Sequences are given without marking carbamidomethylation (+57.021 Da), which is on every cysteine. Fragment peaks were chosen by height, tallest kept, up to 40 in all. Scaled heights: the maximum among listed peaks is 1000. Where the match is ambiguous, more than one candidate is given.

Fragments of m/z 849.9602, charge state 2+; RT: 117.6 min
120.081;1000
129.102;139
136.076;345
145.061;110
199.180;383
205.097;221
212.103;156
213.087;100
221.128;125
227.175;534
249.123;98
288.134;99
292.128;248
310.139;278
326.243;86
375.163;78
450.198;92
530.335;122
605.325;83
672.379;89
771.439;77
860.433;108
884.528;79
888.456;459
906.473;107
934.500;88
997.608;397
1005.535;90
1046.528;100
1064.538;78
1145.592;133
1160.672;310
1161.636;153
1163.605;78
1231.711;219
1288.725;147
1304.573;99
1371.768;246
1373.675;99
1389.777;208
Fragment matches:
120.081,immonium F
136.076,immonium Y
145.061,y2-H2O+
199.180,a2+
205.097,int. GF
221.128,int. TF-CO
227.175,b2+
249.123,int. TF
292.128,y3-H2O+
310.139,y3+
326.243,b3+
450.198,y5-H2O+
530.335,b5+
884.528,b8+
997.608,b9+
1160.672,b10+
1231.711,b11+
1288.725,b12+
1371.768,b13-H2O+
1373.675,y13+
1389.777,b13+
Best candidate: LLVGFKPEIYAGTFGS
How sure: secure, 99%
Alternatives: none in contention
Modifications: none
Elemental formula: C82H123N17O22
Mass error: +1.8 ppm
Matched intensity: 70%
Bonds covered: 9 of 15
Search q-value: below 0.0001
Observed mass: 1697.906 Da
Order not fixed by the main ion series: G4-F5, K6-E8, F14-S16

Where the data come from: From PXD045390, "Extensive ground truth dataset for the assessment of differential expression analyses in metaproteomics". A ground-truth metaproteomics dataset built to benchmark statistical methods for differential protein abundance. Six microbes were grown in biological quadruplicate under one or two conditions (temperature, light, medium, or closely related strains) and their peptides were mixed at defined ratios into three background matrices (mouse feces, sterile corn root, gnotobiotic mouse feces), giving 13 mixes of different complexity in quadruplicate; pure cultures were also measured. FASP (pure cultures, matrix 1) or S-Trap (matrices 2, 3) lysis and tryptic digestion, C18 desalting; peptides mixed at defined ratios; 1 µg on 75 cm C18 nanoLC, 140 min gradient, Orbitrap Exploris 480 DDA top15. Enzyme: trypsin. MS2 spectra: HCD, acquired on Orbitrap Exploris 480.